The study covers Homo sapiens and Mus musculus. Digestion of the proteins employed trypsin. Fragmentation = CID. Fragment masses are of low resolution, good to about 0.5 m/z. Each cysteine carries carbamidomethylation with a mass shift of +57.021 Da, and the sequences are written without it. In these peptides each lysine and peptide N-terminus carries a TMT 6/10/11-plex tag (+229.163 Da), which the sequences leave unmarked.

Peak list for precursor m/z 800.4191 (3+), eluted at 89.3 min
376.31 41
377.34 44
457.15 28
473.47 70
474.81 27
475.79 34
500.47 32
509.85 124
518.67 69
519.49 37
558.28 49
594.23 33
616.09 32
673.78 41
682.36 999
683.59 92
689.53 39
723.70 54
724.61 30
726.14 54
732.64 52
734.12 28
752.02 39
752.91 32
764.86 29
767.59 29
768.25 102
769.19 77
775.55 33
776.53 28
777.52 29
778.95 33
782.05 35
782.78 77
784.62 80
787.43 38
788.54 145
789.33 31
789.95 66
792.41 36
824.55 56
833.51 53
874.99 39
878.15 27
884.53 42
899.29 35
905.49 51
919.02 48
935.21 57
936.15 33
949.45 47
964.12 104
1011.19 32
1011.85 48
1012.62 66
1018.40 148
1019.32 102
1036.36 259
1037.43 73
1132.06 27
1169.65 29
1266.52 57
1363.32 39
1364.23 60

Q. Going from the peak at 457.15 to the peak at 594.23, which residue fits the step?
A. The step is 137.08; histidine (H) has residue mass 137.06 and matches it.

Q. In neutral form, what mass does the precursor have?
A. Evaluating 3 × (m/z − 1.00728) gives 2398.235 Da.

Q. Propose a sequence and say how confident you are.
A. QVHAGNLSPPFSGGSTCPK 90%

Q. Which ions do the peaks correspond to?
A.
457.15 b2
509.85 b8-H2O^2
594.23 b3
682.36 y11^2
789.95 b14^2
833.51 b15^2
935.21 y7
936.15 y7+i
949.45 b7
964.12 b17^2
1018.40 b8-H2O
1019.32 b8-H2O+i
1036.36 b8
1037.43 b8+i
1266.52 y10

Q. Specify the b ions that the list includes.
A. b2, b3, b7, b8, b14, b15 and b17.

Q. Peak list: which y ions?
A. y7, y10 and y11.

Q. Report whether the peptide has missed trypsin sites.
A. Zero missed sites.

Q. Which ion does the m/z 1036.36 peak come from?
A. That peak, m/z 1036.36, is b8: the first 8 residues (QVHAGNLS), charge 1+.